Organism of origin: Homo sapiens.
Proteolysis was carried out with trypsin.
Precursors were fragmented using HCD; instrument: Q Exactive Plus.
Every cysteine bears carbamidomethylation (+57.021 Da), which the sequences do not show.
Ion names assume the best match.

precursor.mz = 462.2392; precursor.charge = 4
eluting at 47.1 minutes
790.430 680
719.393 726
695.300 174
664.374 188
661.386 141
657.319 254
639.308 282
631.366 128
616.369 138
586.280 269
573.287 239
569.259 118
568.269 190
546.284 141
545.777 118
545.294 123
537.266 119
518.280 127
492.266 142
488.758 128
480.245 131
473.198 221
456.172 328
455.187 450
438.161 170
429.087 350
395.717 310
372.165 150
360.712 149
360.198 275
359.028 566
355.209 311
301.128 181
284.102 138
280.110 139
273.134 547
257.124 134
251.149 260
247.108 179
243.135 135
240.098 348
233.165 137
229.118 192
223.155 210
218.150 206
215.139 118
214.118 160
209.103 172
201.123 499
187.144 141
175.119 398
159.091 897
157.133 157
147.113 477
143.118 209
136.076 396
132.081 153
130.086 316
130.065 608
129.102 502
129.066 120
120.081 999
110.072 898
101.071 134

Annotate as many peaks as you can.
147.113 y1 +K
218.150 y2 +A
355.209 y3 +H
492.266 y4 +H
719.393 y7 +GGL
360.198 y7^2
790.430 y8 +A
395.717 y8^2
488.758 y9^2 +W
545.777 y10^2 +N
257.124 b2 +QQ
473.198 b4 +TD
586.280 b5 +I
657.319 b6 +A
129.102 y1-H2O
130.086 y1-NH3
201.123 y2-NH3
480.245 y9-NH3^2
537.266 y10-NH3^2
240.098 b2-NH3
455.187 b4-H2O
456.172 b4-NH3
568.269 b5-H2O
569.259 b5-NH3
639.308 b6-H2O
101.071 a1
129.066 int. AG
209.103 int. HA
214.118 int. VN
223.155 int. LH-CO
229.118 int. DI
251.149 int. LH
273.134 int. NW-CO
301.128 int. NW
372.165 int. NWA
110.072 H immonium
159.091 W immonium
546.284 y10^2 iso1

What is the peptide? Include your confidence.
QQTDIAVNWAGGLHHAK, probability 99%

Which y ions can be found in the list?
y1, y2, y3, y4, y7, y8, y9 and y10.

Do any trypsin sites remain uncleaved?
No, none.

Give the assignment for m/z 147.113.
Ion y1 is the peak at m/z 147.113: the last residue (K), charge 1+.